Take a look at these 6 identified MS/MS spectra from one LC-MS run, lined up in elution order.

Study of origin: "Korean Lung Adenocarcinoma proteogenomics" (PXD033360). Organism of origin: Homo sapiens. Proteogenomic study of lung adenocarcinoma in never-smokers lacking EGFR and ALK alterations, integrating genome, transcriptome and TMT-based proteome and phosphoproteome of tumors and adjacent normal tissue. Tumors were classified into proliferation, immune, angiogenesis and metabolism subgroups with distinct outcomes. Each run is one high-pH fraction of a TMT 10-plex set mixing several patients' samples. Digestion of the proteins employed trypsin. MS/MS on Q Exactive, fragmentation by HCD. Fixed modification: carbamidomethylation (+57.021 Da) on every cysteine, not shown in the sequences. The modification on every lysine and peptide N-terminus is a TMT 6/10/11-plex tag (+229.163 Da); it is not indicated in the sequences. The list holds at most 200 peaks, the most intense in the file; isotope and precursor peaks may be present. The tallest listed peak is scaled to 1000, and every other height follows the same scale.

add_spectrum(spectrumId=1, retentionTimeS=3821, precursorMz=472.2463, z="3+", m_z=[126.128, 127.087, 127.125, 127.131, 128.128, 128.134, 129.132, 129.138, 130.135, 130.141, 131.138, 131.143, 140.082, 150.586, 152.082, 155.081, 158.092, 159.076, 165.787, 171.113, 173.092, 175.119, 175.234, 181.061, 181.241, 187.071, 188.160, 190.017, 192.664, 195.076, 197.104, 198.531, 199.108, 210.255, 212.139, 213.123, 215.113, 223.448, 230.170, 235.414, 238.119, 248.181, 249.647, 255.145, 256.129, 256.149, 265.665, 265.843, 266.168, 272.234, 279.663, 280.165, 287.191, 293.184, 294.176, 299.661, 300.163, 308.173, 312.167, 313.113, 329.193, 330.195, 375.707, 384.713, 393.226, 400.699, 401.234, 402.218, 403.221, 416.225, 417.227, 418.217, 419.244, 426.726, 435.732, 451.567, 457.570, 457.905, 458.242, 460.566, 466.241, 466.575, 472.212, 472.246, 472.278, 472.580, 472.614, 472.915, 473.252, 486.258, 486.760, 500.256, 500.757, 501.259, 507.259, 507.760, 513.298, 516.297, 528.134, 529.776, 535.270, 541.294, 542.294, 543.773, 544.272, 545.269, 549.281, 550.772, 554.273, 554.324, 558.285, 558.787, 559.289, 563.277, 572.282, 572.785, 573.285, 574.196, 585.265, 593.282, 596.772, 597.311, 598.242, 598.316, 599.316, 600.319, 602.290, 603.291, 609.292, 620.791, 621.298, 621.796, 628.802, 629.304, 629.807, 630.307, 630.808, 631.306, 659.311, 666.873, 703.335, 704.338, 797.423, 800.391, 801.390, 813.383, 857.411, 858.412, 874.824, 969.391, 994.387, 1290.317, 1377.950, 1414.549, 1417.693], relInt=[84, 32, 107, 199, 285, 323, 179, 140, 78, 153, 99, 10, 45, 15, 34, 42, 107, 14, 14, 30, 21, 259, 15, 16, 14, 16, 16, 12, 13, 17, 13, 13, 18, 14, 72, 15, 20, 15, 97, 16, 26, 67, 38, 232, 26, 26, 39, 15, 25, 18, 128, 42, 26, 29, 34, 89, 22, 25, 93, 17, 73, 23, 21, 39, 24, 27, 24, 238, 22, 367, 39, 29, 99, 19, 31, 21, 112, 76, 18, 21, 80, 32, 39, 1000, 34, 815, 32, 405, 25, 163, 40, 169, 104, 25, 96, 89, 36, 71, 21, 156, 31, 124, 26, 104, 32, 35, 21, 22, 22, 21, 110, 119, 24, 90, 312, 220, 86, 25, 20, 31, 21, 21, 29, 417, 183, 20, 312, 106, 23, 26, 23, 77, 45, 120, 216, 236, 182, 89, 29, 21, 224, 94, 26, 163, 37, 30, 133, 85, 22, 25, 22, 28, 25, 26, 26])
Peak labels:
472.246 → precursor^3
472.580 → precursor^3 iso1
598.316 → b(4)-17
472.915 → precursor^3 iso2
416.225 → y(4)
128.134 → tag reporter
602.290 → y(6)
572.282 → b(10)^2
128.128 → tag reporter
175.119 → y(1)
402.218 → b(2)
255.145 → y(2)-17
703.335 → y(7)
572.785 → b(10)^2 iso1
127.131 → tag reporter
599.316 → b(4)-17 iso1
129.132 → tag reporter
500.256 → b(8)^2
800.391 → y(8)
130.141 → tag reporter
129.138 → tag reporter
857.411 → y(9)
279.663 → b(3)^2
541.294 → b(3)-17
158.092 → y(1)-17
127.125 → tag reporter
603.291 → y(6) iso1
500.757 → b(8)^2 iso1
543.773 → b(9)^2
131.138 → tag reporter
230.170 → intact tag
507.259 → y(10)^2
704.338 → y(7) iso1
312.167 → y(3)-17
563.277 → b(10)-18^2
299.661 → b(4)-17^2
507.760 → y(10)^2 iso1
573.285 → b(10)^2 iso2
858.412 → y(9) iso1
126.128 → tag reporter
466.241 → precursor-18^3
130.135 → tag reporter
329.193 → y(3)
155.081 → int. GP
280.165 → b(3)^2 iso1
417.227 → y(4) iso1
801.390 → y(8) iso1
545.269 → y(5)
466.575 → precursor-18^3 iso1
127.087 → int. GP-28
544.272 → b(9)^2 iso1
435.732 → b(7)^2
171.113 → int. PT-28
400.699 → y(8)^2
238.119 → int. GPT-18
542.294 → b(3)-17 iso1
256.149 → y(2)-17 iso1
287.191 → b(1)
256.129 → int. GPT
473.252 → precursor^3 iso3
308.173 → b(4)^2
501.259 → b(8)^2 iso2
330.195 → y(3) iso1
403.221 → b(2) iso1
300.163 → b(4)-17^2 iso1
585.265 → y(6)-17
600.319 → b(4)-17 iso2
426.726 → b(7)-18^2
199.108 → int. PT
187.071 → int. GE
159.076 → int. TG
131.143 → tag reporter
Proposed peptide: GDRGPTGESGPR
Probability: 99%
Precursor error: +0.5 ppm

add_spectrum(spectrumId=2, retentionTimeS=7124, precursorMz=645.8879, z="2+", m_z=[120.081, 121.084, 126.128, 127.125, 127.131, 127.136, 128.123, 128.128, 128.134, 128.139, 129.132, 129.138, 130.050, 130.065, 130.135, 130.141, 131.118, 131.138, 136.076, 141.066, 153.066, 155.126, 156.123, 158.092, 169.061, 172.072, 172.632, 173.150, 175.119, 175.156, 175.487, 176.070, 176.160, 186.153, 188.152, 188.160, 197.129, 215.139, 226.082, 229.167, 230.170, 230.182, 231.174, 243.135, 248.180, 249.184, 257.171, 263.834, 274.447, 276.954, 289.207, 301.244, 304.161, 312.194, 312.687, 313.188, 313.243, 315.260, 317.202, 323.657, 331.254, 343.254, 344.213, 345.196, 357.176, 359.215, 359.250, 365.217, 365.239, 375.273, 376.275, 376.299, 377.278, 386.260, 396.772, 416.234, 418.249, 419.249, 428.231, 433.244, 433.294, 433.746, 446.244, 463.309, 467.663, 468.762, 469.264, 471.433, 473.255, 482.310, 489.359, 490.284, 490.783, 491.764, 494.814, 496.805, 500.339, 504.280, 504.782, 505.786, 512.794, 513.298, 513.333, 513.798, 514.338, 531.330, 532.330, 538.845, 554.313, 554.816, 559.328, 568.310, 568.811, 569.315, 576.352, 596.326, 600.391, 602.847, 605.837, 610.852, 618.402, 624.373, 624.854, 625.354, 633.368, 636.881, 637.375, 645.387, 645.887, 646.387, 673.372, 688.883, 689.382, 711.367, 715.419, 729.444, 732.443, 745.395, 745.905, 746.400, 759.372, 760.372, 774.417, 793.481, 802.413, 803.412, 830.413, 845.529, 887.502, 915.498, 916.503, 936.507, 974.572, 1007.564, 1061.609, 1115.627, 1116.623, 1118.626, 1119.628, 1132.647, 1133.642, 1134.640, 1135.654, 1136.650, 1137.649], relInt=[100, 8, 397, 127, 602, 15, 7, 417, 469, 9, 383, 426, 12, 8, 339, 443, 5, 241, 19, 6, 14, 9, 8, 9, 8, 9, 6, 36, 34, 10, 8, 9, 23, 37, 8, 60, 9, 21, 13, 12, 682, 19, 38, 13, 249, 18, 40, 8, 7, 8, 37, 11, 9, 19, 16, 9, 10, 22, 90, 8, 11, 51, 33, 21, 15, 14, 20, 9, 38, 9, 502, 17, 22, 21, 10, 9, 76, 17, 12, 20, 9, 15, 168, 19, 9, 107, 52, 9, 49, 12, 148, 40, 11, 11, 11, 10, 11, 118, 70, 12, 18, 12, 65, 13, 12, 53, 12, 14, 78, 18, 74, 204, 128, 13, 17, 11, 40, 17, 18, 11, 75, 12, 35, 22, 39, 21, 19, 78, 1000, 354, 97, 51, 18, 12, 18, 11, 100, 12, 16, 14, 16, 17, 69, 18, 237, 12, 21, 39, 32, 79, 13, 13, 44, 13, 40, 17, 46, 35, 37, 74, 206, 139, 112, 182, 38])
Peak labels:
645.887 → precursor^2
230.170 → intact tag
127.131 → tag reporter
376.275 → y(1)
128.134 → tag reporter
130.141 → tag reporter
129.138 → tag reporter
128.128 → tag reporter
126.128 → tag reporter
129.132 → tag reporter
646.387 → precursor^2 iso1
130.135 → tag reporter
131.138 → tag reporter
802.413 → b(5)
446.244 → b(2)
489.359 → y(2)
127.125 → tag reporter
732.443 → y(4)
673.372 → b(4)
317.202 → b(1)
915.498 → b(6)
418.249 → a(2)
618.402 → y(3)
559.328 → b(3)
774.417 → a(5)
531.330 → a(3)
974.572 → y(6)
600.391 → y(3)-18
845.529 → y(5)
231.174 → intact tag iso1
289.207 → a(1)
887.502 → a(6)
377.278 → y(1) iso1
636.881 → precursor-18^2
359.250 → y(1)-17
637.375 → precursor-17^2
715.419 → y(4)-17
419.249 → a(2) iso1
357.176 → int. ELN
127.136 → tag reporter
916.503 → b(6) iso1
803.412 → b(5) iso1
428.231 → b(2)-18
532.330 → a(3) iso1
128.139 → tag reporter
128.123 → tag reporter
Proposed peptide: SELNEIK
Probability: 99%
Precursor error: +1.2 ppm

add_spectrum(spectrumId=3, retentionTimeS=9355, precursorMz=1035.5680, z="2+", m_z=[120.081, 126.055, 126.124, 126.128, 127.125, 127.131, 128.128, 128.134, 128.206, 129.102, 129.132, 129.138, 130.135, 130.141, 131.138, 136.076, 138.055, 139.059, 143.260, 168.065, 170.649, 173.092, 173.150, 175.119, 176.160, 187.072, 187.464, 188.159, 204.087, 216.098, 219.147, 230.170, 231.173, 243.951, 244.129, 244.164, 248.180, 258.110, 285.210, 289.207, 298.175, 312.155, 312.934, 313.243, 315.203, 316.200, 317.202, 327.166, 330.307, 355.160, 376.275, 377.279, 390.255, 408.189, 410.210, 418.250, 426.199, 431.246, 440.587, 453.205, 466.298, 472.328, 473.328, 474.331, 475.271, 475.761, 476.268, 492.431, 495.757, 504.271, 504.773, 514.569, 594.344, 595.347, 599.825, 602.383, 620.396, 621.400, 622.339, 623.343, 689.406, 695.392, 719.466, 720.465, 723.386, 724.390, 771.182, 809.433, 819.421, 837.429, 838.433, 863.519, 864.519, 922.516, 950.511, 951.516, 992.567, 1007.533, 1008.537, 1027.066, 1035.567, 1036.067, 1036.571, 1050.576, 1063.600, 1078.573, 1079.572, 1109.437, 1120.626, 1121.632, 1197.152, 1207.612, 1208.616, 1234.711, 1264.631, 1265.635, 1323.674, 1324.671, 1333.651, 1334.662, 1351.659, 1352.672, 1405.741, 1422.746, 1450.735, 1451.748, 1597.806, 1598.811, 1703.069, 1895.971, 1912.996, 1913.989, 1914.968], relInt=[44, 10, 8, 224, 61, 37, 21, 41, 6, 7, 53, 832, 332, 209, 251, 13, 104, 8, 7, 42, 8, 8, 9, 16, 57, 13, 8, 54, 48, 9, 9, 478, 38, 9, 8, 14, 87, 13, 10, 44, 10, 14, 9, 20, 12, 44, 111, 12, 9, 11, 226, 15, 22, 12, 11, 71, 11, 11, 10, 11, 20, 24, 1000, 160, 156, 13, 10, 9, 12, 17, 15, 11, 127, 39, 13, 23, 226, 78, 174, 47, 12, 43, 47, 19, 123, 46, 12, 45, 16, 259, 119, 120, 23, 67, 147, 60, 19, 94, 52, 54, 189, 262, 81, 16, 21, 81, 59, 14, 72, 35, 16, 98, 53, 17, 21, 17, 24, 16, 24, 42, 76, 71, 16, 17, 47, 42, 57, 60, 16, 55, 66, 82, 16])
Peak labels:
473.328 → y(2)
129.138 → tag reporter
230.170 → intact tag
130.135 → tag reporter
1036.067 → precursor^2 iso1
837.429 → b(6)
131.138 → tag reporter
376.275 → y(1)
620.396 → y(3)
126.128 → tag reporter
130.141 → tag reporter
1035.567 → precursor^2
622.339 → b(4)
474.331 → y(2) iso1
475.271 → b(3)
950.511 → b(7)
594.344 → a(4)
723.386 → b(5)
863.519 → y(6)
838.433 → b(6) iso1
317.202 → b(1)
1207.612 → b(10)
1007.533 → b(8)
1078.573 → b(9)
1036.571 → precursor^2 iso2
621.400 → y(3) iso1
1351.659 → b(12)
1120.626 → y(9)
418.250 → b(2)
1352.672 → b(12) iso1
922.516 → a(7)
127.125 → tag reporter
951.516 → b(7) iso1
1598.811 → b(14) iso1
1079.572 → b(9) iso1
1597.806 → b(14)
1208.616 → b(10) iso1
129.132 → tag reporter
1008.537 → b(8) iso1
1450.735 → b(13)
719.466 → y(4)
623.343 → b(4) iso1
724.390 → b(5) iso1
809.433 → a(6)
120.081 → Imm-F
289.207 → a(1)
695.392 → a(5)
1451.748 → b(13) iso1
128.134 → tag reporter
595.347 → a(4) iso1
231.173 → intact tag iso1
127.131 → tag reporter
1121.632 → y(9) iso1
1333.651 → b(12)-18
1323.674 → a(12)
602.383 → y(3)-18
864.519 → y(6) iso1
390.255 → a(2)
1264.631 → b(11)
128.128 → tag reporter
1063.600 → y(8)
992.567 → y(7)
720.465 → y(4) iso1
1422.746 → a(13)
1265.635 → b(11) iso1
1050.576 → a(9)
1324.671 → a(12) iso1
819.421 → b(6)-18
377.279 → y(1) iso1
258.110 → int. GAE
187.072 → int. EG
216.098 → int. TN
126.124 → tag reporter
244.129 → int. GSV
Proposed peptide: STGFTNLGAEGSVFPK
Probability: 99%
Precursor error: +0.7 ppm

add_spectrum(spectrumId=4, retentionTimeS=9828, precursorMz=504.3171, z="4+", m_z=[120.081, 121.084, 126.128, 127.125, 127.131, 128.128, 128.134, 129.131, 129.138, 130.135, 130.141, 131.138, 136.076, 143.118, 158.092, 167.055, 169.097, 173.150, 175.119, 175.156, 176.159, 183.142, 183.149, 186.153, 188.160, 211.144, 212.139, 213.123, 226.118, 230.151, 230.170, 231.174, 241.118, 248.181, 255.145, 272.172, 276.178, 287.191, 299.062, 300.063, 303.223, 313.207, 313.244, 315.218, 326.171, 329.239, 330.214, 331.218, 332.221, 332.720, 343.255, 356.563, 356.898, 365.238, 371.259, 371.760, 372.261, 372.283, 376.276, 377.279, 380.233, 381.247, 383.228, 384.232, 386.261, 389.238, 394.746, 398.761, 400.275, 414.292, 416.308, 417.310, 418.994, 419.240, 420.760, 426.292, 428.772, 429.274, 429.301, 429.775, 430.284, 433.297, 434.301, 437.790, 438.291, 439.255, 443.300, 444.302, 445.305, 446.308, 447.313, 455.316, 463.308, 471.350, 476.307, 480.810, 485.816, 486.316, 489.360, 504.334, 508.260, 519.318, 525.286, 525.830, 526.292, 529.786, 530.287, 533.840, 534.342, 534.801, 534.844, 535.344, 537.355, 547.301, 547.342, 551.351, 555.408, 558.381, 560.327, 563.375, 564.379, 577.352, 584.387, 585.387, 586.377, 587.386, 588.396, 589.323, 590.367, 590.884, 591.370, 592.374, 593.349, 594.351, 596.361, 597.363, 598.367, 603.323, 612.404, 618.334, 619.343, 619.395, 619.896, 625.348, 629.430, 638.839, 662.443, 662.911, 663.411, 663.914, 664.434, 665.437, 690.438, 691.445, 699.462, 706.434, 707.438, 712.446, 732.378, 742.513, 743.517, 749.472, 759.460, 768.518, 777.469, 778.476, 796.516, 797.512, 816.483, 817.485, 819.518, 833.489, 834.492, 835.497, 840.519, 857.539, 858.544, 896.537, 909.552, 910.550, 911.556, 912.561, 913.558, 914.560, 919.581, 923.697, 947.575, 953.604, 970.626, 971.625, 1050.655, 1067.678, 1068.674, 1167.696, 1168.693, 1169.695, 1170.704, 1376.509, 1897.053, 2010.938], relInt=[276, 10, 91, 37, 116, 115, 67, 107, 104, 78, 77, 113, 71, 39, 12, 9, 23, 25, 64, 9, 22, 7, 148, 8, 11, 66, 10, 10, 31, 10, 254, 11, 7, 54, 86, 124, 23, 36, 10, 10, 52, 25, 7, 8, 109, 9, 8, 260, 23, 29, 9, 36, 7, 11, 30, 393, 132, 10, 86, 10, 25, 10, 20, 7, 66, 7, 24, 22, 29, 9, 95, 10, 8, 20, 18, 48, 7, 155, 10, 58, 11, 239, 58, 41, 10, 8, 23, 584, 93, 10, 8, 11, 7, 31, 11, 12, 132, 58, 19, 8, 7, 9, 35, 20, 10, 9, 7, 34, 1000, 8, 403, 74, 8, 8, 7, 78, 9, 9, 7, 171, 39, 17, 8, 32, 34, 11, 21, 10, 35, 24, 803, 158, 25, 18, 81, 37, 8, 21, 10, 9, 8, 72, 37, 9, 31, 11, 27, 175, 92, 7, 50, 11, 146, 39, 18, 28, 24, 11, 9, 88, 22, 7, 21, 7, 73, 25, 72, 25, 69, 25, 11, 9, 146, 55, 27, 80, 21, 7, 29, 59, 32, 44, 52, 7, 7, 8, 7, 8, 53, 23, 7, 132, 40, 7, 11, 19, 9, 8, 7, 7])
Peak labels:
534.342 → y(7)^2
591.370 → b(3)
444.302 → b(2)
534.844 → y(7)^2 iso1
371.760 → y(4)^2
120.081 → Imm-F
331.218 → b(1)
230.170 → intact tag
662.911 → y(10)^2
563.375 → a(3)
592.374 → b(3) iso1
429.274 → y(5)^2
183.149 → int. LP-28
834.492 → b(6)
690.438 → b(4)
372.261 → y(4)^2 iso1
1067.678 → y(7)
485.816 → y(6)^2
272.172 → y(2)
127.131 → tag reporter
128.128 → tag reporter
131.138 → tag reporter
326.171 → int. PLD
129.131 → tag reporter
129.138 → tag reporter
416.308 → a(2)
445.305 → b(2) iso1
663.411 → y(10)^2 iso1
126.128 → tag reporter
742.513 → y(4)
255.145 → y(2)-17
857.539 → y(5)
130.135 → tag reporter
130.141 → tag reporter
535.344 → y(7)^2 iso2
777.469 → b(5)
796.516 → int. PLDIK
619.395 → y(9)^2
816.483 → b(6)-18
128.134 → tag reporter
211.144 → int. LP
175.119 → y(1)
429.775 → y(5)^2 iso1
486.316 → y(6)^2 iso1
835.497 → b(6) iso1
970.626 → y(6)
303.223 → a(1)
426.292 → b(2)-18
1068.674 → y(7) iso1
691.445 → b(4) iso1
564.379 → a(3) iso1
127.125 → tag reporter
619.896 → y(9)^2 iso1
356.563 → y(7)^3
586.377 → int. DIK
629.430 → y(3)
471.350 → int. IK
662.443 → a(4)
840.519 → y(5)-17
817.485 → b(6)-18 iso1
797.512 → int. PLDIK iso1
778.476 → b(5) iso1
590.884 → y(8)^2
971.625 → y(6) iso1
332.221 → b(1) iso1
743.517 → y(4) iso1
858.544 → y(5) iso1
759.460 → b(5)-18
525.830 → y(7)-17^2
699.462 → int. LDIK
420.760 → y(5)-17^2
158.092 → y(1)-17
455.316 → int. KP
712.446 → y(11)^2
231.174 → intact tag iso1
417.310 → a(2) iso1
612.404 → y(3)-17
381.247 → int. GLPL
446.308 → b(2) iso2
121.084 → Imm-F iso1
439.255 → int. LPLD
315.218 → y(3)^2
953.604 → y(6)-17
356.898 → y(7)^3 iso1
919.581 → a(7)
749.472 → a(5)
663.914 → y(10)^2 iso2
947.575 → b(7)
1050.655 → y(7)-17
Proposed peptide: TLFVSGLPLDIKPR
Probability: 99%
Precursor error: +0.0 ppm

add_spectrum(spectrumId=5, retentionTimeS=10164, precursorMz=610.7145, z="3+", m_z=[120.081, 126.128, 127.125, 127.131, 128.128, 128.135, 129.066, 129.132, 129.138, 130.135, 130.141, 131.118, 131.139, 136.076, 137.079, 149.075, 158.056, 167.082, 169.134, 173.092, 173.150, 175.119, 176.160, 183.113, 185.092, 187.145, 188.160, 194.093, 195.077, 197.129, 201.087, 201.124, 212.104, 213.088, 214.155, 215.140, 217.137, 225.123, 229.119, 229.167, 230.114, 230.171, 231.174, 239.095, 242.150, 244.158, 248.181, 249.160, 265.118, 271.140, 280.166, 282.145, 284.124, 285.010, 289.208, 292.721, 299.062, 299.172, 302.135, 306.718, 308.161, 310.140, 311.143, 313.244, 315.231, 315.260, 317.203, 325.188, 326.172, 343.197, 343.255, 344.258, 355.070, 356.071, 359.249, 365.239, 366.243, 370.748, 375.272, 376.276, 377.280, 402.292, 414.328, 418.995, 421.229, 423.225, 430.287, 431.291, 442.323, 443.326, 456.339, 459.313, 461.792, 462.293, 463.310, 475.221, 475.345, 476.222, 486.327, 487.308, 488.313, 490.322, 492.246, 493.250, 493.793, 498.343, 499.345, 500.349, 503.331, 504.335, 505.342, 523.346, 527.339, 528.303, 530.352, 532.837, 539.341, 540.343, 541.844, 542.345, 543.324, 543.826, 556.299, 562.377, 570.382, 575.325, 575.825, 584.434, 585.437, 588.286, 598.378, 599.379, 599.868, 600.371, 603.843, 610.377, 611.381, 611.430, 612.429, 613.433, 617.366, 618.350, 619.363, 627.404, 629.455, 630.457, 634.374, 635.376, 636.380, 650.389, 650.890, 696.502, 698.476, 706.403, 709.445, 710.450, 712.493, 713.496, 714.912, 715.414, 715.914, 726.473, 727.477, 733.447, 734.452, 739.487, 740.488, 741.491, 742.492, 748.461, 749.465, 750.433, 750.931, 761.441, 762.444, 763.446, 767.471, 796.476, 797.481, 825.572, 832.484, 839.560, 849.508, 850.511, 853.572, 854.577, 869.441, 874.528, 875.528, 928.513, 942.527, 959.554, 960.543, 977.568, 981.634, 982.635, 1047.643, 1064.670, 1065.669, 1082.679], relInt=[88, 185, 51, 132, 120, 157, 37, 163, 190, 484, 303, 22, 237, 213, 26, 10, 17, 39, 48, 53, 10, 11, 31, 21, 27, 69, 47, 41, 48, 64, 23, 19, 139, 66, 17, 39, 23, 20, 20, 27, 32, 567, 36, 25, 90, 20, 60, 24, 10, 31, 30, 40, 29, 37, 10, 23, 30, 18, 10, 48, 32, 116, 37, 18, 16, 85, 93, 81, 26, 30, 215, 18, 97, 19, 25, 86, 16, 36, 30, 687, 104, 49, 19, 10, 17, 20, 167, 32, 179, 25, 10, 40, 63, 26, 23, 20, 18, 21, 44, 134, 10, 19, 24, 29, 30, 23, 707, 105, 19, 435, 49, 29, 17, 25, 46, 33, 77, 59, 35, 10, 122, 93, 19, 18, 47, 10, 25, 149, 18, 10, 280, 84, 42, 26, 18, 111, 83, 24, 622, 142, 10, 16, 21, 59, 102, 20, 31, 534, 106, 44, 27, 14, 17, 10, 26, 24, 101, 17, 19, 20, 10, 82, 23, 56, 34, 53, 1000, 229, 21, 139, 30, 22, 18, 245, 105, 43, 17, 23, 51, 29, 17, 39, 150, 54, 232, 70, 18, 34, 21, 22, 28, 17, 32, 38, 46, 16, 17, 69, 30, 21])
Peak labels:
740.488 → b(5)
499.345 → b(3)
376.276 → y(1)
612.429 → b(4)
230.171 → intact tag
635.376 → y(3)
130.135 → tag reporter
504.335 → y(2)
130.141 → tag reporter
131.139 → tag reporter
853.572 → b(6)
741.491 → b(5) iso1
343.255 → b(1)
129.138 → tag reporter
126.128 → tag reporter
442.323 → b(2)
129.132 → tag reporter
128.135 → tag reporter
849.508 → y(5)
584.434 → a(4)
613.433 → b(4) iso1
748.461 → y(4)
212.104 → int. QT-18
487.308 → y(2)-17
127.131 → tag reporter
128.128 → tag reporter
636.380 → y(3) iso1
500.349 → b(3) iso1
377.280 → y(1) iso1
712.493 → a(5)
242.150 → int. IQ
315.260 → a(1)
325.188 → int. IQT-18
854.577 → b(6) iso1
1064.670 → b(8)-18
187.145 → int. TL-28
197.129 → int. TL-18
850.511 → y(5) iso1
127.125 → tag reporter
505.342 → y(2) iso1
981.634 → b(7)
486.327 → y(2)-18
215.140 → int. TL
977.568 → y(6)
231.174 → intact tag iso1
230.114 → int. QT
960.543 → y(6)-17
749.465 → y(4) iso1
1065.669 → b(8)-18 iso1
343.197 → int. IQT
825.572 → a(6)
443.326 → b(2) iso1
359.249 → y(1)-17
742.492 → b(5) iso2
1082.679 → b(8)
244.158 → y(2)-17^2
414.328 → a(2)
344.258 → b(1) iso1
585.437 → a(4) iso1
299.172 → int. GIQ
832.484 → y(5)-17
713.496 → a(5) iso1
214.155 → int. IQ-28
959.554 → y(6)-18
982.635 → b(7) iso1
618.350 → y(3)-17
488.313 → y(2)-17 iso1
617.366 → y(3)-18
Proposed peptide: LVGIQIQTLMQK
Probability: 99%
Precursor error: +0.1 ppm

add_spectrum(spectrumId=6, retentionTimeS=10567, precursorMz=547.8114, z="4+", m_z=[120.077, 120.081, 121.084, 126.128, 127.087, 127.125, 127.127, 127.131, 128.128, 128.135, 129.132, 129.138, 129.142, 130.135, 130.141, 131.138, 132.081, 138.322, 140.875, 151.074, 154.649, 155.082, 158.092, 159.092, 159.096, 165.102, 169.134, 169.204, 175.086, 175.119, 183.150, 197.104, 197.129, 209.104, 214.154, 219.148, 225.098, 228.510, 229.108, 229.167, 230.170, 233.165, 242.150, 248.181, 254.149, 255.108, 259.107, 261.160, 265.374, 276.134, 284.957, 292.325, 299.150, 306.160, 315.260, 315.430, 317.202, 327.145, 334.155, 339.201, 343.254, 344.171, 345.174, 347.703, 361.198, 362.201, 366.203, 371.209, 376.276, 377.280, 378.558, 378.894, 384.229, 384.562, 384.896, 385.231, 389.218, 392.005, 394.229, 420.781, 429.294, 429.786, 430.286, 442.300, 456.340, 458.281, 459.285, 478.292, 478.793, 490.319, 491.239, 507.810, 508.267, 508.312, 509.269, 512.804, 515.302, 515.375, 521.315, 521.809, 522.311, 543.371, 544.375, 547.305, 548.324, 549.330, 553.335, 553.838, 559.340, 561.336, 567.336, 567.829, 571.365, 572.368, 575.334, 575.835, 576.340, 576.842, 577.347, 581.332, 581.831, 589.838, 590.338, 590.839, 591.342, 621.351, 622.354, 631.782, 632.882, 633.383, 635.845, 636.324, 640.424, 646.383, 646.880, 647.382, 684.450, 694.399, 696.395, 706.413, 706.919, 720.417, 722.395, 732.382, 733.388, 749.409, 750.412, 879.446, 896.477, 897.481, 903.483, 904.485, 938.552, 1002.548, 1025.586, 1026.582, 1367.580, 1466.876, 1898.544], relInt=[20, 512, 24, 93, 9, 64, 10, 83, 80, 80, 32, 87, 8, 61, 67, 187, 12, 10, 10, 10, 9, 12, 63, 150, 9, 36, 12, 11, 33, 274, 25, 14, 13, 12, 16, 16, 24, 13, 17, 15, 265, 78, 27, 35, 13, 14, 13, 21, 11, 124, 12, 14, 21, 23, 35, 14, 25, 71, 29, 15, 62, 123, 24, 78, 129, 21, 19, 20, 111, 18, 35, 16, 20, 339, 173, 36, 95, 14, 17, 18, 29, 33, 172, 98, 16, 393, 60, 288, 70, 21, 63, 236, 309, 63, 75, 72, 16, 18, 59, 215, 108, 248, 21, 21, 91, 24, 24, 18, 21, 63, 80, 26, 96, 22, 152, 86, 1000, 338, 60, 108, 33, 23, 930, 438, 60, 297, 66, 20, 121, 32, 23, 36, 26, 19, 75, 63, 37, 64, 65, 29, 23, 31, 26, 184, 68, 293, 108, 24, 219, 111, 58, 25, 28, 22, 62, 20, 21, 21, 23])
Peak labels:
590.338 → b(8)^2
120.081 → Imm-F
590.839 → b(8)^2 iso1
458.281 → b(2)
508.267 → y(3)
621.351 → y(4)
749.409 → y(5)
478.292 → b(6)^2
175.119 → y(1)
230.170 → intact tag
543.371 → a(3)
896.477 → y(6)
521.809 → b(7)^2
131.138 → tag reporter
732.382 → y(5)-17
430.286 → a(2)
159.092 → Imm-W
361.198 → y(2)
276.134 → int. FQ
344.171 → y(2)-17
897.481 → y(6) iso1
581.332 → b(8)-18^2
522.311 → b(7)^2 iso1
750.412 → y(5) iso1
571.365 → b(3)
389.218 → int. IFQ
126.128 → tag reporter
129.138 → tag reporter
127.131 → tag reporter
128.135 → tag reporter
128.128 → tag reporter
233.165 → int. IF-28
646.880 → b(9)^2
509.269 → y(3) iso1
512.804 → b(7)-18^2
478.793 → b(6)^2 iso1
733.388 → y(5)-17 iso1
130.141 → tag reporter
622.354 → y(4) iso1
127.125 → tag reporter
158.092 → y(1)-17
647.382 → b(9)^2 iso1
491.239 → y(3)-17
1025.586 → b(7)-17
343.254 → b(1)
130.135 → tag reporter
591.342 → b(8)^2 iso2
459.285 → b(2) iso1
684.450 → b(4)
315.260 → a(1)
581.831 → b(8)-18^2 iso1
129.132 → tag reporter
720.417 → b(10)^2
334.155 → int. FW
938.552 → b(6)-17
242.150 → int. QL
345.174 → y(2)-17 iso1
121.084 → Imm-F iso1
879.446 → y(6)-17
225.098 → int. SH
306.160 → int. FW-28
572.368 → b(3) iso1
544.375 → a(3) iso1
261.160 → int. IF
362.201 → y(2) iso1
1026.582 → b(7)-17 iso1
420.781 → b(5)^2
214.154 → int. QL-28
197.104 → int. SH-28
127.127 → tag reporter
159.096 → y(1)-17 iso1
129.142 → tag reporter
Proposed peptide: IDLLRDSHIFQLFWR
Probability: 99%
Precursor error: +0.4 ppm